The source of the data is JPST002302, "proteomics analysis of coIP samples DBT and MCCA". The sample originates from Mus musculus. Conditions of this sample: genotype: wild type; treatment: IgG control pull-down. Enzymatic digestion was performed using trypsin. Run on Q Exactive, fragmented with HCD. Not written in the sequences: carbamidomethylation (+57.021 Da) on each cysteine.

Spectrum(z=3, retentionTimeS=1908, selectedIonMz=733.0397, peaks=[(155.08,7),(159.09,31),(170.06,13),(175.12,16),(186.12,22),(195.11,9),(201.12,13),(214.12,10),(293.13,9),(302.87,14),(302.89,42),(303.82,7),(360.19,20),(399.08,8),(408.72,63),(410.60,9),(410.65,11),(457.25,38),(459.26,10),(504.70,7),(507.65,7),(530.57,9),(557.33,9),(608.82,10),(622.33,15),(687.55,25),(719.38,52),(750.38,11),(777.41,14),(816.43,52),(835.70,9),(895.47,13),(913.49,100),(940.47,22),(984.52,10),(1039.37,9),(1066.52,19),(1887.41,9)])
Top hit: KSLLDGYYWSAPPPYLGNR (0.99)
Formula: C104H149N25O28; Matched intensity: 63%; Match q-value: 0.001; Protein match: Laminin subunit alpha-2 (Lama2, Q60675); Precursor neutral mass: 2196.097 Da; Stretches of unproven order: K1-D5, G6-Y7, W9-S10, L16-N18
What each peak is: 913.49 -> y8, 408.72 -> y7²⁺, 816.43 -> y7, 719.38 -> y6, 457.25 -> y8²⁺, 159.09 -> Imm-W, 940.47 -> b8, 360.19 -> y6²⁺, 175.12 -> y1, 622.33 -> y5, 777.41 -> b7, 201.12 -> int. SL, 984.52 -> y9, 459.26 -> y4, 557.33 -> b5, 195.11 -> int. PP